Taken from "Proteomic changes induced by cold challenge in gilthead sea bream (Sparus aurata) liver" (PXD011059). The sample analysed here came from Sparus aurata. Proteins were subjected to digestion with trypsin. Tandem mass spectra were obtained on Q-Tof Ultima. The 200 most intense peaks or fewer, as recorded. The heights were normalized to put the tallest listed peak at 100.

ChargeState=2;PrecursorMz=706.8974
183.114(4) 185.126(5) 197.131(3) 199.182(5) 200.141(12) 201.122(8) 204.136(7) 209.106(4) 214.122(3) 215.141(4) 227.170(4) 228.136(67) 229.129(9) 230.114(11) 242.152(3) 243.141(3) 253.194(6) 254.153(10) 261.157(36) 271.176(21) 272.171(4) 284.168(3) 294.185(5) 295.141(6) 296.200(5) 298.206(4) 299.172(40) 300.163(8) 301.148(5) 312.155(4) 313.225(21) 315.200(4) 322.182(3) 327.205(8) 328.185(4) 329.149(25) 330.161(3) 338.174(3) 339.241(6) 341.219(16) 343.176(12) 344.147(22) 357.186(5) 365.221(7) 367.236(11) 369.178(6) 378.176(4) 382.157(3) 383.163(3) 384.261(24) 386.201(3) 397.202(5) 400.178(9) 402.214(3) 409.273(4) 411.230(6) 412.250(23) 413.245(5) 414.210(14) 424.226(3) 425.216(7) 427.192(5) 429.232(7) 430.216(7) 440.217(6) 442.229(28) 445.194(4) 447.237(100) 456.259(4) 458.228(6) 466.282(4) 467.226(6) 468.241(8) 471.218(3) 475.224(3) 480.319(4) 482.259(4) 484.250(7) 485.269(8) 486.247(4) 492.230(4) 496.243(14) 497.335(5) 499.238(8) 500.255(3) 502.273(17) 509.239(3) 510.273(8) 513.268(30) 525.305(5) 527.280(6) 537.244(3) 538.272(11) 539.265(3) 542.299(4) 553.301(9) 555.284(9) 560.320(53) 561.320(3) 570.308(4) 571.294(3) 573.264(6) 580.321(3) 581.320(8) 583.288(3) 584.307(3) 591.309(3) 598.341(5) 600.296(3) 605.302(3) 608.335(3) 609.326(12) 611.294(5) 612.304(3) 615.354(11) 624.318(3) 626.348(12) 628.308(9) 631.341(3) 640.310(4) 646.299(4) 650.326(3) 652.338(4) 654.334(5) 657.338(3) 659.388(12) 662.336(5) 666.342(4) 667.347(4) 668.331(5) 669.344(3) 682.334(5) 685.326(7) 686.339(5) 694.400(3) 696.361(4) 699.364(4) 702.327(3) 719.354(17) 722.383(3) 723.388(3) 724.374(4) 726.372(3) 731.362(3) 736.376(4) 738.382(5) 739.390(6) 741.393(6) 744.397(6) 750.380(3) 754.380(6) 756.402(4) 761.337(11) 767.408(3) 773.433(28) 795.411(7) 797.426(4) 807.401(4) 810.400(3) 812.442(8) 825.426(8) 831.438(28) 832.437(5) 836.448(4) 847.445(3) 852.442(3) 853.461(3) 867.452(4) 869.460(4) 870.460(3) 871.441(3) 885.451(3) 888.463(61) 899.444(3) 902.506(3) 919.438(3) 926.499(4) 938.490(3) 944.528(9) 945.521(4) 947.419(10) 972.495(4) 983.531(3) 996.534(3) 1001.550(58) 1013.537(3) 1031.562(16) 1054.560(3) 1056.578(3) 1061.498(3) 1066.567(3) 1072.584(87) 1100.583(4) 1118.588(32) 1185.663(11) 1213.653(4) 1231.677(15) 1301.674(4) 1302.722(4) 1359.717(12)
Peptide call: GGLIAIDNVLWGGK
Conf.: almost certain, 99%
Other candidates: none in contention
Modified residues: none
Chemical formula: C65H105N17O18
Calculated monoisotopic mass: 1411.7823 Da
Error: -1.5 ppm
Intensity explained: 40%
Cleavages seen: 10 of 13
From protein: Catechol-O-methyltransferase domain containing 1 (COMTD1, A0A671WL19)
Protein positions: 200-213
Taxon: Sparus aurata
Measured neutral mass: 1411.780 Da
Annotated peaks: 200.141 (a3+), 204.136 (y2+), 228.136 (b3+), 261.157 (y3+), 313.225 (a4+), 327.205 (int(NVL)), 329.149 (int(DNV)), 341.219 (b4+), 384.261 (a5+), 412.250 (b5+), 430.216 (y4-NH3+), 442.229 (int(IDNV)), 447.237 (y4+), 456.259 (int(VLWG)), 560.320 (y5+), 561.320 (y5+ isotope), 659.388 (y6+), 756.402 (y7-NH3+), 773.433 (y7+), 836.448 (b9-NH3+), 871.441 (y8-NH3+), 888.463 (y8+), 983.531 (y9-H2O+), 1001.550 (y9+), 1054.560 (y10-H2O+), 1072.584 (y10+), 1185.663 (y11+)